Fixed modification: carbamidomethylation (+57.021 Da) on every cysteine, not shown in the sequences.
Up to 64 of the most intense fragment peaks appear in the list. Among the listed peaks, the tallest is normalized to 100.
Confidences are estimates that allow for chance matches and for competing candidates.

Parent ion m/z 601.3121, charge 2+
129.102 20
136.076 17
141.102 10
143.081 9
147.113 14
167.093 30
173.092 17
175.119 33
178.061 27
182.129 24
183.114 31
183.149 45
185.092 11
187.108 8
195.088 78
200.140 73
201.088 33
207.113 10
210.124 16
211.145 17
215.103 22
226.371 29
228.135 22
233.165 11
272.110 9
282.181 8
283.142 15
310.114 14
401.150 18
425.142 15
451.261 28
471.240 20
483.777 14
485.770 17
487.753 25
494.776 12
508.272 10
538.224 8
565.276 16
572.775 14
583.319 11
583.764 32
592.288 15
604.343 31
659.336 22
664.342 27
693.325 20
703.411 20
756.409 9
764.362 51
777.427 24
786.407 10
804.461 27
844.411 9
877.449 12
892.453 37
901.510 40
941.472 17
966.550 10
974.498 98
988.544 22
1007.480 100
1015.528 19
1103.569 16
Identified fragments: 147.11 is y1, 693.33 is y6, 764.36 is y7, 877.45 is y8, 974.50 is y9, 487.75 is y9++, 228.14 is b2, 129.10 is y1-H2O, 210.12 is b2-H2O, 200.14 is a2, 282.18 is internal PIA
Call: QVPIATAENMK [fairly high]
Modifications: none; Calculated mass: 1200.6173 Da; Share of listed intensity explained: 23%; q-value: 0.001; Order not shown by the fragments: Q1-V2, T6-M10
Probable second peptide in the scan: GHDDIVNFER [z=2] - 175.12 is y1, 195.09 is b2, 310.11 is b3, 425.14 is b4, 538.22 is b5, 565.28 is y4, 664.34 is y5, 777.43 is y6, 892.45 is y7, 1007.48 is y8

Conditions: Species: Homo sapiens. Recorded for this sample: strain: MCF7; material: cells; extract: pan-14-3-3 immunoprecipitation. The sample was digested using trypsin. MS2 spectra: HCD, acquired on Orbitrap Exploris 480.